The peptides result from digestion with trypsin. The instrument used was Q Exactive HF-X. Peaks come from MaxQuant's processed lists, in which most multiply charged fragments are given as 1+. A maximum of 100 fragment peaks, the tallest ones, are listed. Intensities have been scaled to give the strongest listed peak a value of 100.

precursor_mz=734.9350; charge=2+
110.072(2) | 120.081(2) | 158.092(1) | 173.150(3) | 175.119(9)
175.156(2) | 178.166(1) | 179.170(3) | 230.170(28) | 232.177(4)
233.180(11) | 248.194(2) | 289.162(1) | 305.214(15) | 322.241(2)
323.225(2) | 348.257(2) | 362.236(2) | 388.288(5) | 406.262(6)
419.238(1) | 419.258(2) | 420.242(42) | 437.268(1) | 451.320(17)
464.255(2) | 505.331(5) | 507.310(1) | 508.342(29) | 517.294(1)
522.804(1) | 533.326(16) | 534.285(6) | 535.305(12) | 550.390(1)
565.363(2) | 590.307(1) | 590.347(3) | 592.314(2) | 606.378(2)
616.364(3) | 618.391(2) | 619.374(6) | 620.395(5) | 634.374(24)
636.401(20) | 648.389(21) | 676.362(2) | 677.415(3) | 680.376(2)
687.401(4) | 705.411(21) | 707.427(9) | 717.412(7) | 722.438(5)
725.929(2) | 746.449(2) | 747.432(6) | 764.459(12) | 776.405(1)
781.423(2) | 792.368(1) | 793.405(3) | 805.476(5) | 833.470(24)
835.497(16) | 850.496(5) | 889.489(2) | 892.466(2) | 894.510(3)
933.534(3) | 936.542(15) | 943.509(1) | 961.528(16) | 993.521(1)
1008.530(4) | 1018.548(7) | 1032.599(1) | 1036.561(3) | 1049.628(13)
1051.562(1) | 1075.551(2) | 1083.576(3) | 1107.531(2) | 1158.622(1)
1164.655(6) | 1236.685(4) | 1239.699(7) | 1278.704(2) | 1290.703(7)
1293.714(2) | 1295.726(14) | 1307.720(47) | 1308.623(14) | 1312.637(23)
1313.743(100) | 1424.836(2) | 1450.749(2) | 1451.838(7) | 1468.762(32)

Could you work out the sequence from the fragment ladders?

Neutral mass 1467.855 Da (precursor m/z 734.9350, 2+).

The y series goes from the C-terminus, and its starting value is water plus a proton (19.018):
y1 451.320: +432.302 = K(+304.21)
y2 508.342: +57.022 = G
y3 636.401: +128.059 = Q
y4 764.459: +128.058 = Q
y5 835.497: +71.038 = A
y6 936.542: +101.045 = T
y7 1049.628: +113.086 = L/I
Taking the last y ion from MH+ leaves 419.23 = D with the terminal +304.21

Starting from a proton (1.007), the b series reads from the N-terminus:
b1 420.242: +419.235 = D with the terminal +304.21
b2 533.326: +113.084 = L/I
b3 634.374: +101.048 = T
b4 705.411: +71.037 = A
b5 833.470: +128.059 = Q
b6 961.528: +128.058 = Q
b7 1018.548: +57.020 = G
From the end of the b ladder to the whole peptide (MH+, less water): 432.30 = K(+304.21)

The matching sequence is [+304.2071]-DLTAQQGK[+304.2071], which has a calculated mass of 1467.854 Da. These steps cannot tell L from I.

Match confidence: near certain
Annotation: 420.242 b1, 508.342 y2, 833.470 b5, 634.374 b3, 705.411 b4, 636.401 y3, 451.320 y1, 835.497 y5, 961.528 b6, 533.326 b2, 305.214 intact tag, 936.542 y6, 1049.628 y7, 764.459 y4, 1018.548 b7, 747.432 y4-NH3, 619.374 y3-NH3, 805.476 a5, 505.331 a2, 687.401 b4-H2O, 616.364 b3-H2O, 677.415 a4, 933.534 a6, 725.929 precursor-H2O(2+), 606.378 a3, 746.449 y4-H2O, 618.391 y3-H2O, 943.509 b6-H2O, 1032.599 y7-NH3